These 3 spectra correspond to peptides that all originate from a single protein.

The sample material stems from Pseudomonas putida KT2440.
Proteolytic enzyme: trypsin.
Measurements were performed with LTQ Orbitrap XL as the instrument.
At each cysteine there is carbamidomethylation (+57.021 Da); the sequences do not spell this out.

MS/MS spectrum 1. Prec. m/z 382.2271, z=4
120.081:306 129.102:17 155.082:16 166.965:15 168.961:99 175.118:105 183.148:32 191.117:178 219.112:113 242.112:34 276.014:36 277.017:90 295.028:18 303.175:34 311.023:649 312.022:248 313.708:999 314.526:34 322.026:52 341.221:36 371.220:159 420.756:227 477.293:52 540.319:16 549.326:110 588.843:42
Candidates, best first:
#1 AFLPGSLVDVRPVR | 0.99
Ion assignments: {"Imm-F": 120.081, "int(PG)": 155.082, "y1+": 175.118, "a2+": 191.117, "b2+": 219.112, "int(PGS)": 242.112, "y5++": 313.708, "y6++": 371.220, "y7++": 420.756, "y8++": 477.293, "y10-H2O++": 540.319, "y10++": 549.326, "y11-H2O++": 588.843}

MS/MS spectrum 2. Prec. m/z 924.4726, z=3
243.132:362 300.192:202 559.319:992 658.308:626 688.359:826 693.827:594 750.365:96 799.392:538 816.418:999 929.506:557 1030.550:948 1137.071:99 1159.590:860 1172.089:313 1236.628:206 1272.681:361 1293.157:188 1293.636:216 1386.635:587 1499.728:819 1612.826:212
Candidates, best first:
#1 SVLEAENSAEREALLETLQEGQQVK | 0.99
Ion assignments: {"int(LE)": 243.132, "b3+": 300.192, "y5+": 559.319, "b12++": 658.308, "y6+": 688.359, "b13++": 693.827, "b14++": 750.365, "y7-NH3+": 799.392, "y7+": 816.418, "y8+": 929.506, "y9+": 1030.550, "y10+": 1159.590, "y21++": 1172.089, "y22++": 1236.628, "y11+": 1272.681, "y23++": 1293.157, "b13+": 1386.635, "b14+": 1499.728, "b15+": 1612.826}

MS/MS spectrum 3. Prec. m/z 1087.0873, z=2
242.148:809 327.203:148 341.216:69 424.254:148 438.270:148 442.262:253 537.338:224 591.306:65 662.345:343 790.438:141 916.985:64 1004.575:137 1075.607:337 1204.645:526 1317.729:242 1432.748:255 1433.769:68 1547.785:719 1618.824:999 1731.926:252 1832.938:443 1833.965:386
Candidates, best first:
#1 GAIVTLADDIEATLKASEISR | 0.98
Ion assignments: {"b3+": 242.148, "b4+": 341.216, "b5-H2O+": 424.254, "b5+": 442.262, "b6-H2O+": 537.338, "y5+": 591.306, "y6+": 662.345, "y7+": 790.438, "y17++": 916.985, "y9+": 1004.575, "y10+": 1075.607, "y11+": 1204.645, "y12+": 1317.729, "y13+": 1432.748, "y14+": 1547.785, "y15+": 1618.824, "y16+": 1731.926, "y17+": 1832.938}

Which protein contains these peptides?
30S ribosomal protein S1 (rpsA, Q88M03).

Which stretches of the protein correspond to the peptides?
AFLPGSLVDVRPVR (147-160), SVLEAENSAEREALLETLQEGQQVK (190-214), GAIVTLADDIEATLKASEISR (483-503).

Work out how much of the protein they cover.
60 of its 576 residues (10%).